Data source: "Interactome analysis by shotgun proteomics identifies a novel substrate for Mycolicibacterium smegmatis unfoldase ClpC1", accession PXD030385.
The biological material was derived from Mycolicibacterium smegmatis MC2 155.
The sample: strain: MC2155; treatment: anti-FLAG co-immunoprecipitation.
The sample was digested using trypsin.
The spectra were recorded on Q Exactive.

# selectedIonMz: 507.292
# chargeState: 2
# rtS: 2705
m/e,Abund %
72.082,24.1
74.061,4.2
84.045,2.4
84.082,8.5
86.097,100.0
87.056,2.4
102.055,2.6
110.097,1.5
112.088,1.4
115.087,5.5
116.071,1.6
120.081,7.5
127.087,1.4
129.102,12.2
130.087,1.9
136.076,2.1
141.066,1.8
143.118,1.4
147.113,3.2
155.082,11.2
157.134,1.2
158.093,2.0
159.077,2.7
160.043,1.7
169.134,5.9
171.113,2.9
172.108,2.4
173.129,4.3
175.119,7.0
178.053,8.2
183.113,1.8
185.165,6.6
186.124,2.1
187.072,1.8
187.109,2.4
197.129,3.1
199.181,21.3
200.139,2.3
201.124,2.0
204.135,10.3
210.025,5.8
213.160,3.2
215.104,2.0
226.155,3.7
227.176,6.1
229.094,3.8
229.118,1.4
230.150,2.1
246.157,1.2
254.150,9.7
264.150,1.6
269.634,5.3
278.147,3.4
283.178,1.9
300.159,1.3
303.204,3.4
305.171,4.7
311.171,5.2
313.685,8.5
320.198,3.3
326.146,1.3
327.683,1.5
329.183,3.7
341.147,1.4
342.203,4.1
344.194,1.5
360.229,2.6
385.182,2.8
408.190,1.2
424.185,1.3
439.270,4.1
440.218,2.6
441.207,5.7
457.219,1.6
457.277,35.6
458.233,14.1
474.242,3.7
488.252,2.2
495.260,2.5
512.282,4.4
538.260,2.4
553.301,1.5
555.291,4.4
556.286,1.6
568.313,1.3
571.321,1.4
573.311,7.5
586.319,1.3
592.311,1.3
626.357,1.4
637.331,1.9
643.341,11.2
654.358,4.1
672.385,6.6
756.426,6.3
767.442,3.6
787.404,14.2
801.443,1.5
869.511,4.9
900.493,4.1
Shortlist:
#1 ILDVVNNAR - confident, 99%
Explained intensity: 38%; Cleavages seen: 7 of 8; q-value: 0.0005; Observed mass: 1012.569 Da; Residues the ladder does not order: none
Matched peaks:
- V immonium, 72.082
- L/I immonium, 86.097
- N immonium, 87.056
- R-NH3 immonium, 112.088
- y1-NH3, 158.093
- y1, 175.119
- a2, 199.181
- b2, 227.176
- y2, 246.157
- b3, 342.203
- y4-NH3, 457.219
- y4, 474.242
- y5-NH3, 556.286
- y5, 573.311
- y6, 672.385
- y7, 787.404
- y8, 900.493